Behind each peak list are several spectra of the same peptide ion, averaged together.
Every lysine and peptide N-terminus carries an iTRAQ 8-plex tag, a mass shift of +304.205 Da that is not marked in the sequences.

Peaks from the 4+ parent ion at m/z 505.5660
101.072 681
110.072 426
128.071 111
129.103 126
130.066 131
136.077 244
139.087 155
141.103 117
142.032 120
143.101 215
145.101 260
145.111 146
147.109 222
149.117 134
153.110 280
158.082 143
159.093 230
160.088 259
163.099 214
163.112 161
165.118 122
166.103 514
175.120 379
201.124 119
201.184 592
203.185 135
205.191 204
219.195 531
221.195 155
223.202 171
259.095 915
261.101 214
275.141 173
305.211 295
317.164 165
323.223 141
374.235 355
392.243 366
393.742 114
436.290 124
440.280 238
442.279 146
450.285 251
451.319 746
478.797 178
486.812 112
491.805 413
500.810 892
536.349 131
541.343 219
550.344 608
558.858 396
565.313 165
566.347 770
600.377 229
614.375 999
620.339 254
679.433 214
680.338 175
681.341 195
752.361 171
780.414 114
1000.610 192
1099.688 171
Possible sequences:
1. ERPVLTVQLLDK (almost certain, 99%)
PTMs: only the fixed ones
Share of listed intensity explained: 36%
Protein match: Probable HTH-type transcriptional regulator YhaJ (yhaJ, P67660)
Location: 208-219
Species: Escherichia coli
Ion assignments: 101.072 Imm-Q | 305.211 tag ion | 393.742 b4²⁺ | 450.285 b5²⁺ | 451.319 y1 | 491.805 b6-H2O²⁺ | 500.810 b6²⁺ | 541.343 b7-H2O²⁺ | 550.344 b7²⁺ | 566.347 y2 | 614.375 b8²⁺ | 679.433 y3 | 1000.610 b6 | 1099.688 b7

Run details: The sample was taken from Escherichia coli. MS2 fragmentation method: HCD.